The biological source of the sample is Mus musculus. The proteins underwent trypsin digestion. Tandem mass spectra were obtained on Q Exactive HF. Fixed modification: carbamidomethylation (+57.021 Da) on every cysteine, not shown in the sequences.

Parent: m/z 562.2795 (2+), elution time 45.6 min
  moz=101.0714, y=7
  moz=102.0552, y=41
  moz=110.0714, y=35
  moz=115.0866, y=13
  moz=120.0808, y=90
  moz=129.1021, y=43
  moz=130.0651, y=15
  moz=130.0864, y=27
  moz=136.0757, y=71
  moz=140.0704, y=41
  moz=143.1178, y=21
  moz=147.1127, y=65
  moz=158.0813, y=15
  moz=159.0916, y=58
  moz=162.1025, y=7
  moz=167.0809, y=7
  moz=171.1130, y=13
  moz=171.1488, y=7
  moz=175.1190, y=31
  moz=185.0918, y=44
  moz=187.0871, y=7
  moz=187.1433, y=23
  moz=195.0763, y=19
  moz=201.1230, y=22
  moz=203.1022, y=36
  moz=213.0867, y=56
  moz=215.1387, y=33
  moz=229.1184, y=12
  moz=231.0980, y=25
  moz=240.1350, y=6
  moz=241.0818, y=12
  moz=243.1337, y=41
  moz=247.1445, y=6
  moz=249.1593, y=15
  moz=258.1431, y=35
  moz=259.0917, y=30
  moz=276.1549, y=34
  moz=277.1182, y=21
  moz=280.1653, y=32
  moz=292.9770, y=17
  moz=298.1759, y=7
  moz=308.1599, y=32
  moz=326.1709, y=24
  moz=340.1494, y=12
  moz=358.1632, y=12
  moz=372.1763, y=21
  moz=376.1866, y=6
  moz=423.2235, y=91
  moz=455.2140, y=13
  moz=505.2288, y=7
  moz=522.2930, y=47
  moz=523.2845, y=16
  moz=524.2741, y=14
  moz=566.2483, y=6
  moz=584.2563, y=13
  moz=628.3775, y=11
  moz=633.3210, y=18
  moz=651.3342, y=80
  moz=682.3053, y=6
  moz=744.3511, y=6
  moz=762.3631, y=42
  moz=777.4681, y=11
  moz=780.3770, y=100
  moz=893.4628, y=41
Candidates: {"ETLEEVFEK": "99%"}
PTMs: none
Formula: C50H78N10O19
Precursor mass error: -0.0 ppm
Matched intensity: 67%
Bond coverage: 7 of 8
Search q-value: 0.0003
Protein match: Nucleolin (Ncl, P09405)
Residues: 501-509
Species: Mus musculus
Neutral mass: 1122.544 Da
Residues the ladder does not order: E1-T2
Fragment ions: [(102.06, "a1"), (120.08, "imm(F)"), (129.10, "y1-H2O"), (130.09, "y1-NH3"), (147.11, "y1"), (187.14, "TL-CO internal"), (201.12, "EV-CO internal"), (203.10, "a2"), (213.09, "b2-H2O"), (215.14, "TL internal"), (229.12, "EV internal"), (231.10, "b2"), (241.08, "EE-H2O internal"), (243.13, "LE internal"), (247.14, "VF internal"), (258.14, "y2-H2O"), (259.09, "EE internal"), (276.15, "y2"), (277.12, "FE internal"), (326.17, "y5++"), (340.15, "EEV-H2O internal"), (358.16, "EEV internal"), (372.18, "LEE internal"), (376.19, "EVF internal"), (423.22, "y3"), (455.21, "b4-H2O"), (505.23, "EEVF internal"), (522.29, "y4"), (584.26, "b5-H2O"), (633.32, "y5-H2O"), (651.33, "y5"), (762.36, "y6-H2O"), (780.38, "y6"), (893.46, "y7")]